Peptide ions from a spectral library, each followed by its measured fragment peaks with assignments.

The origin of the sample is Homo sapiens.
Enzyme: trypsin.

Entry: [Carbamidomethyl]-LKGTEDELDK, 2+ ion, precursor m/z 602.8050
230.149 4
251.051 3
254.182 8
271.113 4
286.146 4
299.206 5 b2
310.434 4
314.180 3
356.234 4 b3
375.228 4 y3
471.247 4
472.721 4
487.725 5
494.710 4
495.216 4
499.173 3
504.261 8 y4
506.232 4
509.239 5 y9-17(2+)
509.249 4
515.243 5
517.754 16 y9(2+)
518.252 18 y9(2+)+i
522.242 5
522.757 7
524.244 4
532.762 4
533.241 8
541.297 5
550.248 4
551.577 4
551.778 5
554.281 3
562.257 4
579.229 5
580.290 5
580.304 4
593.804 15 prec-18(2+)
594.296 8 prec-17(2+)
595.291 4
661.310 5
671.350 4
676.321 4
697.320 4
714.283 3
748.344 5 y6
749.326 4
788.328 4
830.395 6 b7
832.378 3
849.384 6 y7
849.406 4
851.378 4
857.446 3
888.388 8 y8-18
889.405 4
898.368 4
903.452 4
906.403 100 y8
924.429 5
1034.502 29 y9
1045.479 8
1058.497 4 b9
1058.515 4
Assignment confidence: very likely

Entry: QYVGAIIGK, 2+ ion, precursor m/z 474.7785
204.133 11 y2
242.150 11 int. GAI
246.124 10
289.089 6
296.191 6
311.207 7
313.222 13
316.129 7
317.219 32 y3
327.236 6
341.218 12 int. VGAI
343.574 7
346.173 9
355.175 7
355.237 8
358.130 7
360.127 6
370.237 7
373.196 8
374.167 13 b3-17
375.179 6
418.201 7
424.177 6
430.206 12 b4-18
430.299 13 y4
431.189 35 b4-17
447.759 6
450.219 7
454.304 9
465.772 26 prec-18(2+)
472.321 7
489.237 11
501.244 86 b5-18
501.337 21 y5
502.232 19 b5-17
519.258 6 b5
534.537 8
540.349 8
546.298 7
548.217 7
558.362 100 y6
560.374 9
566.217 8
577.295 7
577.344 6
587.331 8
597.225 6
603.320 20
609.345 12
614.326 43 b6-18
641.271 6
657.429 69 y7
658.421 8
659.434 20
671.313 6
675.263 6
677.307 11
727.416 8 b7-18
733.363 6
734.388 25
750.388 57
779.452 9
791.399 10
848.460 8
Assignment confidence: near certain